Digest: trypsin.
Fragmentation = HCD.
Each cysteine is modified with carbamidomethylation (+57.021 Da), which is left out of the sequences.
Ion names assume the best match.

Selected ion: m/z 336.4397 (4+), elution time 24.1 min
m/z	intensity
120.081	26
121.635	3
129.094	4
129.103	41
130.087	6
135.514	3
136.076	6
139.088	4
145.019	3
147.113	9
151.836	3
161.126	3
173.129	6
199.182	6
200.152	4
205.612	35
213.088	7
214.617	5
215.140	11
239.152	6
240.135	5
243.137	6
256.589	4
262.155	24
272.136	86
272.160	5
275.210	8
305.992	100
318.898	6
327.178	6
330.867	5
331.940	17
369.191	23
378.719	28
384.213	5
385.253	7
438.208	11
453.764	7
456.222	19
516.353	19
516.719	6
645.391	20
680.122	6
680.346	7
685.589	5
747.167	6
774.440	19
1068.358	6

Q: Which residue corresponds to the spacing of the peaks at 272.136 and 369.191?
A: The separation is 97.055, consistent with proline (P) at residue mass 97.053.

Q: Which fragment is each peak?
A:
147.113	y1
275.210	y2
516.353	y4
645.391	y5
774.440	y6
272.136	b2
369.191	b3
456.222	b4
129.103	y1-H2O
130.087	y1-NH3
378.719	y6-H2O++
438.208	b4-H2O
680.346	b6-H2O
331.940	p-H2O++++
213.088	internal DP
215.140	internal LE-CO
243.137	internal LE

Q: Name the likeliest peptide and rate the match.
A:
1. RDPSLEEIQKK | 99%

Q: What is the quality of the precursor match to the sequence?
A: The computed m/z is 336.4386; the error is therefore +3.3 ppm.

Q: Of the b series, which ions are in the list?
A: b2, b3 and b4.

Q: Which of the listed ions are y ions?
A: y1, y2, y4, y5 and y6.